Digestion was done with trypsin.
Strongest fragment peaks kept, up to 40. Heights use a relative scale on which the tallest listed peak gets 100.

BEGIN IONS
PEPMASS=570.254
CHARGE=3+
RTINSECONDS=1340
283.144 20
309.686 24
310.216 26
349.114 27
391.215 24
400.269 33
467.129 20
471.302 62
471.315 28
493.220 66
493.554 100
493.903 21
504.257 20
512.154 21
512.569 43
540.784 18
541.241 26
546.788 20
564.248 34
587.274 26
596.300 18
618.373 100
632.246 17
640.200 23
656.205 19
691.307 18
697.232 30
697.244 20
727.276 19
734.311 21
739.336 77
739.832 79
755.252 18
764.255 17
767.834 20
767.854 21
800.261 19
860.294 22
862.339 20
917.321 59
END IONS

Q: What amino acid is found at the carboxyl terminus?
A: Arginine [R].

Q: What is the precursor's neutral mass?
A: Evaluating 3 × (m/z − 1.00728) gives 1707.740 Da.

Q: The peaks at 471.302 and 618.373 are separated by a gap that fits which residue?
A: The gap equals 147.071 and corresponds to phenylalanine (F), which has a residue mass of 147.068.

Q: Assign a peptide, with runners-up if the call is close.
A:
1) SSGPY[+79.9663]GGGGQYFAKPR	confident

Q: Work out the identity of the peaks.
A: 400.269 y3 +KPR, 471.302 y4 +A, 618.373 y5 +F, 309.686 y5 2+, 391.215 y6 2+ +Y, 540.784 y10 2+, 739.336 y13 2+ +PY[+79.9663]G, 767.854 y14 2+ +G, 541.241 y15 3+ +S, 800.261 b9, 767.834 b15 2+, 564.248 p-H2O 3+, 512.154 internal-PY[+79.9663]GGG, 739.832 y13 2+ isotope